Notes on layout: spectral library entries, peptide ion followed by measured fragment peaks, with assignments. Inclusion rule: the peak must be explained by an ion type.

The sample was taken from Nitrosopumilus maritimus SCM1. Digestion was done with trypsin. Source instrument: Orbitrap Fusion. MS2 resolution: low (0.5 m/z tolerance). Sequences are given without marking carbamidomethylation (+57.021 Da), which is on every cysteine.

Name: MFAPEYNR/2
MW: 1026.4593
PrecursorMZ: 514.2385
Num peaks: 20
120.1 9 F immonium
175.2 5 y1
251.2 86 a2
279.2 41 b2
339.8 39 y5++
350.2 18 b3
351.2 3 b3 13C
375.2 6 y6++
452.3 15 y3
558.4 4 b5-H2O
581.4 11 y4
582.3 4 y4 13C
661.4 5 y5-NH3
678.4 100 y5
679.4 37 y5 13C
732.4 4 y6-NH3
749.4 66 y6
750.4 30 y6 13C
896.5 22 y7
897.5 12 y7 13C
Conf.: near certain, 99%